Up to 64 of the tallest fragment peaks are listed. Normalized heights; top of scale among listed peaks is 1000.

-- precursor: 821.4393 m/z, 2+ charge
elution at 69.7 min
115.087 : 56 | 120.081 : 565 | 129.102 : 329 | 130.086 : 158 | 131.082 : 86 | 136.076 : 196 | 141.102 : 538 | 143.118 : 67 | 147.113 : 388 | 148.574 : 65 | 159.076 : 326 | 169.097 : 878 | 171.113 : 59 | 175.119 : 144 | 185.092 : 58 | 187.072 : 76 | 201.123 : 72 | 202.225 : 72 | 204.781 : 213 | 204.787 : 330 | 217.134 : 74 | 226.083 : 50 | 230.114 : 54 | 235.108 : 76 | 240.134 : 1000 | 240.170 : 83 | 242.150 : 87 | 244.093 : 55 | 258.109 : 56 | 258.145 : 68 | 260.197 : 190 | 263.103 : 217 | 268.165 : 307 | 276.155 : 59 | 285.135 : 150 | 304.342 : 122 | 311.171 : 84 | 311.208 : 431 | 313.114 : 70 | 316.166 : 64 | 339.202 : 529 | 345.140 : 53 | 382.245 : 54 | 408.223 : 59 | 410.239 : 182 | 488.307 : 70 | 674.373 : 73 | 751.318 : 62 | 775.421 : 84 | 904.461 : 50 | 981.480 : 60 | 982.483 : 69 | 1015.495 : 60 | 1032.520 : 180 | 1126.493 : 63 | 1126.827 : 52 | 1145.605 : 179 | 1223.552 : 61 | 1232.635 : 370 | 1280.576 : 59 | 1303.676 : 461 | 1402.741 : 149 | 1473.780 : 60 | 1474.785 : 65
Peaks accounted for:
ion	m/z
y1 +K	147.11
y2 +L	260.20
y4 +EV	488.31
y6 +GE	674.37
y7 +T	775.42
y8 +E	904.46
y9 +Q	1032.52
y10 +L	1145.61
y11 +S	1232.64
y12 +A	1303.68
y13 +V	1402.74
y14 +A	1473.78
b2 +AP	169.10
b3 +A	240.13
b4 +V	339.20
b5 +A	410.24
y1-18	129.10
y1-17	130.09
y9-17	1015.50
a2	141.10
a4	311.21
a5	382.25
internal-AS-28	131.08
internal-AV-28	143.12
internal-AS	159.08
internal-AV	171.11
internal-GE	187.07
internal-SL	201.12
internal-QE-28	230.11
internal-LQ	242.15
internal-QE	258.11
internal-VAS	258.15
internal-PAV	268.17
y14+i	1474.79
Proposed peptide: APAVASLQETGEEVLK, 0.99
Molecular formula: C71H120N18O26
Calculated mass: 1640.8621 Da
Precursor error: +1.2 ppm
Share of listed intensity explained: 70%
Cleavages seen: 12 of 15
Precursor neutral mass: 1640.864 Da

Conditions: Protein digestion was performed with trypsin. The instrument in this experiment was Q Exactive.